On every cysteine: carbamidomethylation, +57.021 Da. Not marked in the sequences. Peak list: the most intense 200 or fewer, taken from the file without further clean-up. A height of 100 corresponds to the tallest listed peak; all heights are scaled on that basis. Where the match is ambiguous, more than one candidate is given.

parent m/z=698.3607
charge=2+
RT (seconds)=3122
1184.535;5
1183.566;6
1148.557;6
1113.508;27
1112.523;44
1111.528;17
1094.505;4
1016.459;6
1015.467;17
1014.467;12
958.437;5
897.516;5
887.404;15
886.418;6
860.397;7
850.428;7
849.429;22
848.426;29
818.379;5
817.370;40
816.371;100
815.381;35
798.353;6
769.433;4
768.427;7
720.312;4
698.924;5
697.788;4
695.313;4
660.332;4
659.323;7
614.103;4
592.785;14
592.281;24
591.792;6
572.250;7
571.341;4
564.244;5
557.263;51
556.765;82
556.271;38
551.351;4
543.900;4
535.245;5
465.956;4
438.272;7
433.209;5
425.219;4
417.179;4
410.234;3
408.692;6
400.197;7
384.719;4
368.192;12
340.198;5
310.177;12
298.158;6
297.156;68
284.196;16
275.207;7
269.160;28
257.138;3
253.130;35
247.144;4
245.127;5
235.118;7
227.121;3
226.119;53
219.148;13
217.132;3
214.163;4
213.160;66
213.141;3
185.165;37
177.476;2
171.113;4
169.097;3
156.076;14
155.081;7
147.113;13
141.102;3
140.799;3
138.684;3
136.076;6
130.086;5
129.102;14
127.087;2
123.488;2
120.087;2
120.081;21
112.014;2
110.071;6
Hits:
* VLAPGAAPFGN(+0.98)FPH | 0.99
Explained intensity: 63% | Backbone bonds with an ion: 10 of 13 | Taxon: Homo sapiens | Order not shown by the fragments: V1-L2, P8-F9, G10-N11
What each peak is:
mz,ion
816.371,y7
556.765,y11++
297.156,internal-APGA
213.160,b2
226.119,internal-APG
557.263,y11++ M+1
1112.523,y11
817.370,y7 M+1
185.165,a2
253.130,y2
592.281,y12++
120.081,Imm-F
1015.467,y10
284.196,b3
887.404,y8
592.785,y12++ M+1
156.076,y1
155.081,internal-PG
400.197,y3
235.118,y2-H2O
438.272,b5
572.250,y5
408.692,y7++
110.071,Imm-H
1183.566,y12
298.158,internal-APGA M+1
245.127,internal-PF
958.437,y9
818.379,y7 M+2
564.244,internal-PFGN(+0.98)F
214.163,b2 M+1
417.179,internal-PFGN(+0.98)
227.121,internal-APG M+1
169.097,internal-AP
141.102,internal-AP-CO
127.087,internal-PG-CO

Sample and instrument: This sample is of Homo sapiens origin. The technique used to fragment the peptides was HCD.